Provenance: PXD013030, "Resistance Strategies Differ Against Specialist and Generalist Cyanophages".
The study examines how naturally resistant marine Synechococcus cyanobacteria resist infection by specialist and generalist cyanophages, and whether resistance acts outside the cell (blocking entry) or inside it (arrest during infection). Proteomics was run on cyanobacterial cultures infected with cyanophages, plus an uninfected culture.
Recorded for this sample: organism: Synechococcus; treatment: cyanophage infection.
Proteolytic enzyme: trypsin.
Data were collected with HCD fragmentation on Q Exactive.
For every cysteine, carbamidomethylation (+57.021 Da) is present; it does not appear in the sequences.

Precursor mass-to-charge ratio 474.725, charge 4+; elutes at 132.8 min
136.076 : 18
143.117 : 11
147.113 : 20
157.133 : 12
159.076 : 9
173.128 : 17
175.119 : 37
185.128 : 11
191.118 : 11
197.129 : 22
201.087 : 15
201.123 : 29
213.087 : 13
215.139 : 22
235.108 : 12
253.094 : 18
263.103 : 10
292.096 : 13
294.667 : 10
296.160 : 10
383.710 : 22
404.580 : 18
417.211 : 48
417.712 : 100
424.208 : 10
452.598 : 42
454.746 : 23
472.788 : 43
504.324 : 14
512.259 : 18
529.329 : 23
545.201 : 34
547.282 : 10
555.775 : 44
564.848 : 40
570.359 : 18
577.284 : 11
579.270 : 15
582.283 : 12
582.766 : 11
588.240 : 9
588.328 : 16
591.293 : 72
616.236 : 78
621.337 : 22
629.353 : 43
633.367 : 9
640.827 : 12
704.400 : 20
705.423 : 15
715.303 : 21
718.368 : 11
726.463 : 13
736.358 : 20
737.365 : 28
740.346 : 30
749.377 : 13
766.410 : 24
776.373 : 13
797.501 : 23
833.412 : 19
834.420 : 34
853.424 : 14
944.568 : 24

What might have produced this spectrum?
1. HDYEAVASDAAHGLFHR	firm, 99%

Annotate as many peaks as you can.
Imm-Y = 136.076, y1 = 175.119, b2 = 253.094, y6++ = 383.710, y8++ = 454.746, y9++ = 512.259, b4 = 545.201, y10++ = 555.775, y11-H2O++ = 582.283, a5 = 588.240, y11++ = 591.293, b5 = 616.236, y5 = 629.353, y12++ = 640.827, b6 = 715.303, y6-NH3 = 749.377, y6 = 766.410

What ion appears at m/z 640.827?
Identity of m/z 640.827: y12++ - the last 12 residues (VASDAAHGLFHR), charge 2+.

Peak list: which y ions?
y1, y5, y6, y8, y9, y10, y11 and y12.

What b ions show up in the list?
b2, b4, b5 and b6.

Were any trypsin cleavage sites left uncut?
None were missed.